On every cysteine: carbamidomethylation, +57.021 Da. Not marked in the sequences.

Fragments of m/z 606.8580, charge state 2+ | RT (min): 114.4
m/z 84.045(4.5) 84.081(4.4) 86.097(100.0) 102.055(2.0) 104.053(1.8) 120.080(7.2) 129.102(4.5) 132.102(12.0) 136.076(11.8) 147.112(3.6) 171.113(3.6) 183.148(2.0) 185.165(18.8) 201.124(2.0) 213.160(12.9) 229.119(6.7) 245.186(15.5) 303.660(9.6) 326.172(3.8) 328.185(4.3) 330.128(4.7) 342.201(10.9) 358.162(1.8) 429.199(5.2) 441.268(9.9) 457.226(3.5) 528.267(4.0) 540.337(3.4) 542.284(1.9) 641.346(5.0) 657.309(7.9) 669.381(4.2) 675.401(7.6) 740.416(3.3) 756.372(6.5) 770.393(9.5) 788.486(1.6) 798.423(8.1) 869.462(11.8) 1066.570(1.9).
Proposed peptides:
#1 LVEVVEEAVII (0.99)
Modified residues: none; Chemical formula: C56H97N11O18; Theoretical neutral mass: 1211.7013 Da; Explained intensity: 72%; Bonds covered: 9 of 10; Protein: Small ribosomal subunit protein uS17 (rpsQ, Q8DS22); Residues whose order the peaks leave open: L1-V2
Peak assignments:
| m/z | ion |
|---|---|
| 132.102 | y1 |
| 245.186 | y2 |
| 213.160 | b2 |
| 342.201 | b3 |
| 441.268 | b4 |
| 540.337 | b5 |
| 669.381 | b6 |
| 798.423 | b7 |
| 869.462 | b8 |
| 185.165 | a2 |
| 171.113 | int(AV) |
| 201.124 | int(VE-CO) |
| 229.119 | int(VE) |
| 328.185 | int(VEV) |
| 330.128 | int(EEA) |
| 358.162 | int(VEE) |
| 429.199 | int(VEEA) |
| 457.226 | int(EVVE) |
| 84.045 | imm(E-H2O) |
| 86.097 | imm(L/I) |
| 102.055 | imm(E) |

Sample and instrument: The sample was sourced from Streptococcus mutans serotype C. Proteins were subjected to digestion with trypsin. The peptides were measured on Q Exactive HF.